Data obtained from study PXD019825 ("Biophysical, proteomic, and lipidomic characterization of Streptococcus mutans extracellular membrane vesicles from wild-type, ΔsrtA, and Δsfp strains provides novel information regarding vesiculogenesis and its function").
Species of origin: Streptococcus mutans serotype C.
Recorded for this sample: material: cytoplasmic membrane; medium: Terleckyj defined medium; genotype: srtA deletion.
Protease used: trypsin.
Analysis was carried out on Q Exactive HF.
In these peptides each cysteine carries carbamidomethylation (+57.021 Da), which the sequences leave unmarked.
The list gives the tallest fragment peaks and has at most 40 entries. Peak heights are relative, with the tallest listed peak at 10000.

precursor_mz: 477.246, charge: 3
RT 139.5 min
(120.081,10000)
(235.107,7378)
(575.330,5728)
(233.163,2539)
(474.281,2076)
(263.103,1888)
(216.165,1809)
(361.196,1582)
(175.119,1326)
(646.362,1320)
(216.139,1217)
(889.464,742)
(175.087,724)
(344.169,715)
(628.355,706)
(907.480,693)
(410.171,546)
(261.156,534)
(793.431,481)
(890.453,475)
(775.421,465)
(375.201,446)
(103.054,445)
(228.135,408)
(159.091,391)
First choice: DFFINFATIWR
P(correct): 99%
Modified residues: none; Molecular formula: C71H96N16O16; Theoretical neutral mass: 1428.7190 Da; Intensity explained: 84%; Stretches of unproven order: D1-F2
Explained peaks:
120.08 → imm F
159.09 → imm W
175.12 → y1
228.14 → internal IN
235.11 → a2
263.10 → b2
344.17 → y2-NH3
361.20 → y2
375.20 → internal FIN
410.17 → b3
474.28 → y3
575.33 → y4
628.36 → y5-H2O
646.36 → y5
775.42 → y6-H2O
793.43 → y6
889.46 → y7-H2O
890.45 → y7-NH3
907.48 → y7